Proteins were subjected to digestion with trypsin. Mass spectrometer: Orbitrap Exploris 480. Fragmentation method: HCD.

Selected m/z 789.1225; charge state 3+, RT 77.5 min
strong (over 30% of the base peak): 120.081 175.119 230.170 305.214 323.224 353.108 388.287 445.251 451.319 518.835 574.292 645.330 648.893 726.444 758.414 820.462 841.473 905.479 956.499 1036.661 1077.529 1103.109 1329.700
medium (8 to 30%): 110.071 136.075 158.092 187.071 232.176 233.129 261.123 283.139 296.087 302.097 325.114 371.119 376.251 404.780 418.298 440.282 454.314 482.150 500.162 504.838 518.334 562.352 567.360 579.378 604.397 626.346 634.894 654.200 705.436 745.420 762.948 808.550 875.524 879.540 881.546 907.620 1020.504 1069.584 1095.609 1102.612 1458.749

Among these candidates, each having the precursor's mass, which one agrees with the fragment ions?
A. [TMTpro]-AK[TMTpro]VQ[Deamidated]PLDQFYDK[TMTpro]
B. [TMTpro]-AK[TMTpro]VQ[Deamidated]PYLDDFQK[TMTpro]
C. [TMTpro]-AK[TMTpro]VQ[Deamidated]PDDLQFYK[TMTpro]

B; [TMTpro]-AK[TMTpro]VQ[Deamidated]PYLDDFQK[TMTpro]. Totals of matched b and y ions: 11 for A, 20 for B and 12 for C.

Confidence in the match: near certain
Interpreted peaks:
mz,ion
120.081,immonium F
136.075,immonium Y
233.129,internal PY-CO
261.123,internal PY
305.214,whole tag
376.251,b(1)
404.780,b(2)(2+)
451.319,y(1)
454.314,b(3)(2+)
518.835,b(4)(2+)
562.352,y(2)-NH3
567.360,b(5)(2+)
579.378,y(2)
648.893,b(6)(2+)
705.436,b(7)(2+)
726.444,y(3)
762.948,b(8)(2+)
808.550,b(2)
820.462,b(9)(2+)
841.473,y(4)
907.620,b(3)
956.499,y(5)
1036.661,b(4)
1069.584,y(6)
1329.700,y(8)
1458.749,y(9)